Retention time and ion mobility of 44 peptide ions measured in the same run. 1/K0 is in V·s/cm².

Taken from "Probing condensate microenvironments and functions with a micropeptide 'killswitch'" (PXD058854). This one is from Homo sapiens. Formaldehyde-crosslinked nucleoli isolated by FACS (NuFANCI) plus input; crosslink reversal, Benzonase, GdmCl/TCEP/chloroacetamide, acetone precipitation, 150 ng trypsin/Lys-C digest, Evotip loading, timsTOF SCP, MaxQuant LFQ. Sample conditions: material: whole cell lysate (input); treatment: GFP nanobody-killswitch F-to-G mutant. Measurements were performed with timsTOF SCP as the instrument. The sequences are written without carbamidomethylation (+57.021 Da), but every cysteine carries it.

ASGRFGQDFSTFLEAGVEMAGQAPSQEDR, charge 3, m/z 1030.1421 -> 1/K0 1.056, RT 53.8 min
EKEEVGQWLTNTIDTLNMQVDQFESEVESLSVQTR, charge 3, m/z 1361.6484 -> 1/K0 1.234, RT 64.4 min
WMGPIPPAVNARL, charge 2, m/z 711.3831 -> 1/K0 1.002, RT 47.0 min
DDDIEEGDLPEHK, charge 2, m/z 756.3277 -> 1/K0 1.009, RT 20.0 min
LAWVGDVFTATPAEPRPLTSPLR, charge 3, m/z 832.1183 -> 1/K0 1.021, RT 52.0 min
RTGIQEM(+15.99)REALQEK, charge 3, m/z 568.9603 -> 1/K0 0.861, RT 25.5 min
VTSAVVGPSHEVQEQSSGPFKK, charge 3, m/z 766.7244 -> 1/K0 1.002, RT 23.0 min
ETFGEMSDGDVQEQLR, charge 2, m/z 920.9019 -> 1/K0 1.105, RT 33.0 min
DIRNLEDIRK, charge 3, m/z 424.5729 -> 1/K0 0.710, RT 22.6 min
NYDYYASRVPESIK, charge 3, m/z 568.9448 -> 1/K0 0.889, RT 28.8 min
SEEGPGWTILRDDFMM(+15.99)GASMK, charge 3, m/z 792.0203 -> 1/K0 0.940, RT 50.4 min
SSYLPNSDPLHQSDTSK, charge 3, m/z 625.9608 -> 1/K0 0.823, RT 26.3 min
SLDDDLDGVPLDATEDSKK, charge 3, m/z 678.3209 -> 1/K0 0.948, RT 35.4 min
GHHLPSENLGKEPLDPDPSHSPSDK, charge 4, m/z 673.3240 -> 1/K0 0.957, RT 22.2 min
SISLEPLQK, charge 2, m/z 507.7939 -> 1/K0 0.853, RT 31.5 min
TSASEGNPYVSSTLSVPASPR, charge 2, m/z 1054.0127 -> 1/K0 1.190, RT 33.9 min
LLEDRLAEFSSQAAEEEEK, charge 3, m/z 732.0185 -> 1/K0 0.991, RT 37.4 min
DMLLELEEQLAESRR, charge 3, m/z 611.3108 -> 1/K0 0.887, RT 52.7 min
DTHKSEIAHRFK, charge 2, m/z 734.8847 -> 1/K0 1.032, RT 11.2 min
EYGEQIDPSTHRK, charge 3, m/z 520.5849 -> 1/K0 0.771, RT 13.8 min
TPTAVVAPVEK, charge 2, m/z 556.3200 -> 1/K0 0.905, RT 22.8 min
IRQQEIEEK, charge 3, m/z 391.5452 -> 1/K0 0.705, RT 11.6 min
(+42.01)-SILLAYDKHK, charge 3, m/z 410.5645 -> 1/K0 0.746, RT 20.0 min
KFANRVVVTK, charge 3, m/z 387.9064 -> 1/K0 0.725, RT 13.9 min
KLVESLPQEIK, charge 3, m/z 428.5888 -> 1/K0 0.733, RT 27.9 min
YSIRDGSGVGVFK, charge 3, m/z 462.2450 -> 1/K0 0.739, RT 28.7 min
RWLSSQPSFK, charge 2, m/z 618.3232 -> 1/K0 0.934, RT 26.1 min
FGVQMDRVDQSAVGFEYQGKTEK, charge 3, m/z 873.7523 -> 1/K0 1.111, RT 35.0 min
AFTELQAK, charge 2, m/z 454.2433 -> 1/K0 0.805, RT 21.3 min
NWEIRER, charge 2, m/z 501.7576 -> 1/K0 0.847, RT 18.4 min
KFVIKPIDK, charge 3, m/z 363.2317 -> 1/K0 0.721, RT 21.4 min
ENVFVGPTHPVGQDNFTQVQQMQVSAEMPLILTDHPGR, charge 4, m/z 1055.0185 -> 1/K0 1.158, RT 51.7 min
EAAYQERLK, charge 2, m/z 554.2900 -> 1/K0 0.894, RT 14.0 min
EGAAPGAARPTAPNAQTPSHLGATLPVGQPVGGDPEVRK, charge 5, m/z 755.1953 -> 1/K0 1.044, RT 31.8 min
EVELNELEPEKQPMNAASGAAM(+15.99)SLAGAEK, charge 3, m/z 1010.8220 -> 1/K0 1.082, RT 40.3 min
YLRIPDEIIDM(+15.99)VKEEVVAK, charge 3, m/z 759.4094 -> 1/K0 1.017, RT 51.7 min
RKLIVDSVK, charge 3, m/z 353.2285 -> 1/K0 0.707, RT 15.7 min
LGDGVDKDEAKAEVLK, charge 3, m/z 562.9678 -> 1/K0 0.936, RT 20.9 min
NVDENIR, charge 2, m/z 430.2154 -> 1/K0 0.792, RT 13.0 min
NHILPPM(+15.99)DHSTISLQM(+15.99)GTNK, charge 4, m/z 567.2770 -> 1/K0 0.830, RT 36.1 min
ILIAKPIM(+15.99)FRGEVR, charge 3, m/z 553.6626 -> 1/K0 0.846, RT 32.4 min
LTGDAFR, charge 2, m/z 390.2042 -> 1/K0 0.735, RT 18.0 min
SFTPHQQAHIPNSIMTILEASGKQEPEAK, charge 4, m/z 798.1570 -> 1/K0 1.043, RT 42.8 min
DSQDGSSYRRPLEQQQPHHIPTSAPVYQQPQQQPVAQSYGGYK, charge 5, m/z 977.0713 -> 1/K0 1.033, RT 28.1 min